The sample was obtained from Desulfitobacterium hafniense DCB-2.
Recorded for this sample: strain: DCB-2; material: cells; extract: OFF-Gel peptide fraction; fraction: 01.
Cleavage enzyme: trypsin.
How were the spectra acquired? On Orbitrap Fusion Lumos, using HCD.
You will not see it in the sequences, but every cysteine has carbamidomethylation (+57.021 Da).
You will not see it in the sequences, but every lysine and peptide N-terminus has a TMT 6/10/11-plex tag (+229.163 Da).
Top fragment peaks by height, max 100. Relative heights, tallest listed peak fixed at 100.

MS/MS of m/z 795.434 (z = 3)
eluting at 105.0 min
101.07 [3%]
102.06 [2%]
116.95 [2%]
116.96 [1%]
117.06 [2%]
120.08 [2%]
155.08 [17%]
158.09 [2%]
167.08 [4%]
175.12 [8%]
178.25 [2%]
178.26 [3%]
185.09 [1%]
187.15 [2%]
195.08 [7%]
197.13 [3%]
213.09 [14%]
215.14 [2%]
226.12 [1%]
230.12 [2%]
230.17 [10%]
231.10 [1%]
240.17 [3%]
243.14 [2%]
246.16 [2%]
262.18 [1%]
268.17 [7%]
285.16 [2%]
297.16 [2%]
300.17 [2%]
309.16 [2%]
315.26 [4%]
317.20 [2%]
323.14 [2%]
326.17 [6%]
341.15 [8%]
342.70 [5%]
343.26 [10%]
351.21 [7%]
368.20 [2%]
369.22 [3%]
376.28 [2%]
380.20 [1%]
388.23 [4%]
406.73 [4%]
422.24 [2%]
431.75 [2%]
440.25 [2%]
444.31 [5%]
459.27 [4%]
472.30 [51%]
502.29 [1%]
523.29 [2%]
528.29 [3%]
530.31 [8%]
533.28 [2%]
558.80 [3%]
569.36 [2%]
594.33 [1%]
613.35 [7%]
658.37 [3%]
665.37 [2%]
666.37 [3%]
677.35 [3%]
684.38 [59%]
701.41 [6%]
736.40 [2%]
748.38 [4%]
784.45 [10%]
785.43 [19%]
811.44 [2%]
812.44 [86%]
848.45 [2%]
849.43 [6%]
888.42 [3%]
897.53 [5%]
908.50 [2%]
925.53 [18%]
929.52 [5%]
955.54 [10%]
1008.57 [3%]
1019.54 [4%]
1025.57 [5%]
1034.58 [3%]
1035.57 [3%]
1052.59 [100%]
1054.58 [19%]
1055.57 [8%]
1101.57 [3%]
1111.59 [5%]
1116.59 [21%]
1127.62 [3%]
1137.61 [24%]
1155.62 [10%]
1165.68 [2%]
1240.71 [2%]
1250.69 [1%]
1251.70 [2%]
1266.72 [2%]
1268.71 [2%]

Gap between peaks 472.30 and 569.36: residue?
The gap is 97.06, which matches proline (P), residue mass 97.05.

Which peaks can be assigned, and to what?
175.12 (y1 +R), 246.16 (y2 +A), 317.20 (y3 +A), 388.23 (y4 +A), 459.27 (y5 +A), 530.31 (y6 +A), 677.35 (y7 +M[Oxidation]), 748.38 (y8 +A), 849.43 (y9 +T), 1019.54 (y11 +GI), 1116.59 (y12 +P), 558.80 (y12²⁺), 343.26 (b1 +L), 472.30 (b2 +E), 569.36 (b3 +P), 684.38 (b4 +D), 812.44 (b5 +Q), 925.53 (b6 +I), 1155.62 (b8 +ET), 1268.71 (b9 +I), 158.09 (y1-NH3), 300.17 (y3-NH3), 613.35 (y7-CH4SO), 785.43 (y9-CH4SO), 955.54 (y11-CH4SO), 1052.59 (y12-CH4SO), 1165.68 (y13-CH4SO), 1266.72 (y14-CH4SO), 666.37 (b4-H2O), 908.50 (b6-NH3), 1137.61 (b8-H2O), 1250.69 (b9-H2O), 315.26 (a1), 444.31 (a2), 784.45 (a5), 897.53 (a6), 1127.62 (a8), 1240.71 (a9), 155.08 (internal PG), 185.09 (internal PD-CO), 187.15 (internal TI-CO), 197.13 (internal TI-H2O), 213.09 (internal PD), 215.14 (internal TI), 231.10 (internal ET), 243.14 (internal IE), 268.17 (internal IPG), 285.16 (internal AAAA), 341.15 (internal PDQ), 369.22 (internal TIPG), 440.25 (internal PGITA), 101.07 (imm Q), 102.06 (imm E), 230.17 (intact tag), 1251.70 (b9-H2O iso1)

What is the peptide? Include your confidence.
LEPDQIETIPGITAM[Oxidation]AAAAAR 0.99

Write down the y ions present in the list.
y1, y2, y3, y4, y5, y6, y7, y8, y9, y11 and y12.

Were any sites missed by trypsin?
No.